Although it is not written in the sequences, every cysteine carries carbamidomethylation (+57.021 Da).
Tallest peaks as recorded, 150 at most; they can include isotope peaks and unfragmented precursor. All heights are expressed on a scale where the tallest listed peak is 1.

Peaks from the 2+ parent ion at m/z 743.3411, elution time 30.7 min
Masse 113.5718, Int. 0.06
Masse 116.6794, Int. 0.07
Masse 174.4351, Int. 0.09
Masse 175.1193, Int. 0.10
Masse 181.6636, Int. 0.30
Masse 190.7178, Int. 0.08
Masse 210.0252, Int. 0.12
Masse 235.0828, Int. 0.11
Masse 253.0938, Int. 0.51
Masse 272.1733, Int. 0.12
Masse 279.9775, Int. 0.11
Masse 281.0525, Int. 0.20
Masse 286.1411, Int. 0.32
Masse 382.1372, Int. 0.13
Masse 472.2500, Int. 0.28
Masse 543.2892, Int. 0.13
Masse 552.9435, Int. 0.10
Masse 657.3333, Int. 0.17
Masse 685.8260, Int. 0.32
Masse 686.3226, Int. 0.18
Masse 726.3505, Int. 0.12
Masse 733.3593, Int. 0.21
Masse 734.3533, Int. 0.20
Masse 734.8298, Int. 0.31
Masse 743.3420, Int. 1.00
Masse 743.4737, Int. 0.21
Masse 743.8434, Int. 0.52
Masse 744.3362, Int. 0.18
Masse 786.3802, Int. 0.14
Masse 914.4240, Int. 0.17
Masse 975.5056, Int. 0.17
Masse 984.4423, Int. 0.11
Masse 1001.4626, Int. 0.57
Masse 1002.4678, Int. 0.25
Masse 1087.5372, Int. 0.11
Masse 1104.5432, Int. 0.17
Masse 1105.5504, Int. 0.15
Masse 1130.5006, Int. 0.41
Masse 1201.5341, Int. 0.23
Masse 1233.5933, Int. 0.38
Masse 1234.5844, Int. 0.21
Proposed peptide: DHEENKDAFAGPR, almost certain
Theoretical neutral mass: 1484.6644 Da
Precursor error: +2.2 ppm
Backbone bonds with an ion: 7 of 12
Precursor neutral mass: 1484.668 Da
Fragment ions: [(175.1193, "y1"), (235.0828, "b2-H2O"), (253.0938, "b2"), (272.1733, "y2"), (382.1372, "b3"), (685.8260, "y12 2+"), (686.3226, "y12 2+ M+1"), (733.3593, "y7"), (734.8298, "precursor-NH3 2+"), (743.3420, "precursor 2+"), (743.8434, "precursor 2+ M+1"), (975.5056, "y9"), (1087.5372, "y10-NH3"), (1104.5432, "y10"), (1105.5504, "y10 M+1"), (1233.5933, "y11")]
Further peaks fit a co-eluting peptide: ADVAESQENAPAER [z=2] - b3 286.1411, y4 472.2500, y5 543.2892, y6 657.3333, y7 786.3802, y9 1001.4626

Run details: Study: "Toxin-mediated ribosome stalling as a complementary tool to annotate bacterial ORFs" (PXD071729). Derived from Mycobacterium tuberculosis H37Rv. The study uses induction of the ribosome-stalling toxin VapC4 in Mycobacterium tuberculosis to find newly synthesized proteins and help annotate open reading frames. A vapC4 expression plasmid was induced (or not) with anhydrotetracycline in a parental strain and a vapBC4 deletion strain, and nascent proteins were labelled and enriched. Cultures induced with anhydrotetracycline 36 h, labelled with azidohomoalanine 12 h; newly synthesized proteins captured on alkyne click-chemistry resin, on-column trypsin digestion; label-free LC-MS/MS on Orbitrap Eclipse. The digest was prepared with trypsin. Acquired on Orbitrap Eclipse.